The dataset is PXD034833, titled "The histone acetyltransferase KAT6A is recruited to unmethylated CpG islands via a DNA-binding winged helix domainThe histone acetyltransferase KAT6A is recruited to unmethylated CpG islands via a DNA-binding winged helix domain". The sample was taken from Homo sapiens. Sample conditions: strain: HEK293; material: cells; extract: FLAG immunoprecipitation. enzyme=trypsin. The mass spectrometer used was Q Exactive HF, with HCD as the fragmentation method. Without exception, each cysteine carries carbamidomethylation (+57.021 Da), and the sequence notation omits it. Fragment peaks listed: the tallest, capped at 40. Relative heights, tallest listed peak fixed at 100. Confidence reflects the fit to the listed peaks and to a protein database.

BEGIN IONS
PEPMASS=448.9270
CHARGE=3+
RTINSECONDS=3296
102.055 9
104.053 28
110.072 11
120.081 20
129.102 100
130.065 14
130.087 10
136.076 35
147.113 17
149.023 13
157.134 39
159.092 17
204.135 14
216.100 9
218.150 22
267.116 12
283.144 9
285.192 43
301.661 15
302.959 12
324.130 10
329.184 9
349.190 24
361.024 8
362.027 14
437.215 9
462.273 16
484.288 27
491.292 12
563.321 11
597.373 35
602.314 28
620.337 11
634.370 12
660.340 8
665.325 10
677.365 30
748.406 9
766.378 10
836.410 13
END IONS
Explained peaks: y1 +K (147.113), y2 +A (218.150), y3 +M (349.190), y4 +L (462.273), y5 +T (563.321), y6 +N (677.365), y7 +A (748.406), b5 (484.288), b6 +I (597.373), y1-18 (129.102), y1-17 (130.087), y6-17 (660.340), NTL internal (329.184), imm M (104.053)
Likeliest peptide: AGLKNIANTLMAK, 99%
Modified residues: none
Formula: C58H105N17O17S
Share of listed intensity explained: 46%
Bonds covered: 8 of 12
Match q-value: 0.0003
Measured neutral mass: 1343.759 Da
Order not shown by the fragments: A1-N5